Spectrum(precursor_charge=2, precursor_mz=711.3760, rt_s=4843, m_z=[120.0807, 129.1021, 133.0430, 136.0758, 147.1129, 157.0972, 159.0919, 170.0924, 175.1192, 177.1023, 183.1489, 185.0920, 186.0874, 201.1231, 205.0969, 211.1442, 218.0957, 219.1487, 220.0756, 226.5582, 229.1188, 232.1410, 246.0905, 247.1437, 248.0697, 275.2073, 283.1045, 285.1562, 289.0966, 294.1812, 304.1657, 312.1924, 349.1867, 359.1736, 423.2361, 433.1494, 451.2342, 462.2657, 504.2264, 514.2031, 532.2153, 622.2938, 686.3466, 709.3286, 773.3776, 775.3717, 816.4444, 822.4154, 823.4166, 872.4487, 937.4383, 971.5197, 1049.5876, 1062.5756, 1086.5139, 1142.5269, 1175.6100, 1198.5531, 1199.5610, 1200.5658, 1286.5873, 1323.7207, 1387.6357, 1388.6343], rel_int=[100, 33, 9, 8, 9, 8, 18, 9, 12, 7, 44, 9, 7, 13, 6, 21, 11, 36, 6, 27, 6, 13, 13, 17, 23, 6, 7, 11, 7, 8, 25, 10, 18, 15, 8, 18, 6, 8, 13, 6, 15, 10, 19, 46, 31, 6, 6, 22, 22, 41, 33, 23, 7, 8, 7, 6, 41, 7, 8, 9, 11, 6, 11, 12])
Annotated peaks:
| m/z | ion |
|---|---|
| 175.1192 | y1 +R |
| 232.1410 | y2 +G |
| 686.3466 | y6 |
| 773.3776 | y7 +S |
| 872.4487 | y8 +V |
| 971.5197 | y9 +V |
| 1175.6100 | y11 +GF |
| 247.1437 | b2 +FV |
| 304.1657 | b3 +G |
| 451.2342 | b4 +F |
| 219.1487 | a2 |
| 423.2361 | a4 |
| 120.0807 | imm. F |
Leading candidate: FVGFVVSPIEDGR (99%)
Mods: none
Elemental formula: C66H100N16O19
Calculated mass: 1420.7351 Da
Precursor mass error: +1.7 ppm
Matched intensity: 36%
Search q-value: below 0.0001
Protein match: Protein translocase subunit SecD (secD, H9UE72)
Position in protein: 251-263
Protein's organism: Fervidobacterium pennivorans
Neutral mass: 1420.737 Da
Cleavage: one end was not made by the enzyme

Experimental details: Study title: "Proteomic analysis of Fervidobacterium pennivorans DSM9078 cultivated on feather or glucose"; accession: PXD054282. The biological source of the sample is Fervidobacterium pennivorans DSM 9078. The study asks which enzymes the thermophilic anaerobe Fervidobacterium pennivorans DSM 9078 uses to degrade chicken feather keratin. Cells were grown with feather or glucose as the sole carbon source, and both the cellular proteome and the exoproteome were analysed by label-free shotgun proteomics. Experimental condition: strain: DSM 9078; genome: CP003260. Peptides were generated by digestion with trypsin. What were the spectra measured on? Orbitrap Exploris 480.